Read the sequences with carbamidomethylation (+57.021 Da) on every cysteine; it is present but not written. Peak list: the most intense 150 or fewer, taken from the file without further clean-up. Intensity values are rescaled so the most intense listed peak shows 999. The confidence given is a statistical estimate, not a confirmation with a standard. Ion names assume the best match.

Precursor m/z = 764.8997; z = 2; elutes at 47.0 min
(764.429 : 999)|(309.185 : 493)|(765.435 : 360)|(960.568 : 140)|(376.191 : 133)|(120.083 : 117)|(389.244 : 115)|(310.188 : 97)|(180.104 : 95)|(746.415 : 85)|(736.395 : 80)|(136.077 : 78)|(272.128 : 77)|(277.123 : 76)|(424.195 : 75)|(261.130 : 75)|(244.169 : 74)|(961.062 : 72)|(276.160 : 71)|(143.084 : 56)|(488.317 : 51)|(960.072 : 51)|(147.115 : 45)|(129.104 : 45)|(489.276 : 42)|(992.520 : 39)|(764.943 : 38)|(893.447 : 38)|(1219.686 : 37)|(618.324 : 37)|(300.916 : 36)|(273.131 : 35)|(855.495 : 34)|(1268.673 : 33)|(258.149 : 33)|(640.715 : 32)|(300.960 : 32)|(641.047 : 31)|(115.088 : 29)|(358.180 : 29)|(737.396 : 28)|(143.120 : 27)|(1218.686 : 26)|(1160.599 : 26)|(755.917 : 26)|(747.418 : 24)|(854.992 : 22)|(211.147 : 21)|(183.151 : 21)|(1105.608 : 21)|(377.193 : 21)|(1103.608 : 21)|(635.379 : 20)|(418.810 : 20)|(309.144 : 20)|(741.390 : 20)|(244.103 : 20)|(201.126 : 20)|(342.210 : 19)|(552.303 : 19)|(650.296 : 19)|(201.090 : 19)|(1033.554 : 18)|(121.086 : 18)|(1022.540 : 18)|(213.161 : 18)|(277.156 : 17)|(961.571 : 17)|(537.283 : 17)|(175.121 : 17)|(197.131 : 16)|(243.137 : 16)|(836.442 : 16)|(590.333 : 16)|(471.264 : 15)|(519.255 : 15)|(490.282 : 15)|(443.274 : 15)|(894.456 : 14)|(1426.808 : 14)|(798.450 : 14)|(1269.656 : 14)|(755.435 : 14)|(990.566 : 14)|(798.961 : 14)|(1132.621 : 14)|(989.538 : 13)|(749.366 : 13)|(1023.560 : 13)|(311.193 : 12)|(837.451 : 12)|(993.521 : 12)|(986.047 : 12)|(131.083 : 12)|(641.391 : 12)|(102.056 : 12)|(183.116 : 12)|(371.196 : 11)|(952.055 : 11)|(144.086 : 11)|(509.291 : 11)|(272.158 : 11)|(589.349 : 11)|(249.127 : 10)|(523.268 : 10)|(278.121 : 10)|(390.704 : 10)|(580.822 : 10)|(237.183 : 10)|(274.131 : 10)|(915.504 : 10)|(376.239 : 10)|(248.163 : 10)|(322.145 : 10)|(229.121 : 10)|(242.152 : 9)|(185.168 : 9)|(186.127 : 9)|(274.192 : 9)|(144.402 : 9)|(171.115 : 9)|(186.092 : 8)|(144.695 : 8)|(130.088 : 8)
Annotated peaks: y1+ = 147.115, y2+ = 244.169, y8+ = 893.447, y9+ = 992.520, y10+ = 1105.608, y11+ = 1268.673, b2+ = 261.130, b3+ = 424.195, b4+ = 537.283, y1-H2O+ = 129.104, y1-NH3+ = 130.088, y4-NH3+ = 489.276, y5-NH3+ = 618.324, b2-CH4SO+ = 197.131, imm. E = 102.056, imm. Y = 136.077, y4-NH3+ M+1 = 490.282, y8+ M+1 = 894.456, y9+ M+1 = 993.521
Top candidate: IM(+15.99)YLVGSNEYVPK
Conf.: almost certain, 99%
Molecular formula: C70H109N15O21S
Theoretical neutral mass: 1527.7643 Da
Error: +13.4 ppm
Matched intensity: 13%
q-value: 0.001
Precursor neutral mass: 1527.785 Da
Order not fixed by the main ion series: I1-M2, G6-V11

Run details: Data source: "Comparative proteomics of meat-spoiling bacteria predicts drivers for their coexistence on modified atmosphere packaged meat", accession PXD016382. Sample details: material: bacterial cells; medium: meat simulation medium; time: exponential growth phase. Enzymatic digestion was performed using trypsin. Fragmentation by HCD; spectra measured on Q Exactive HF-X.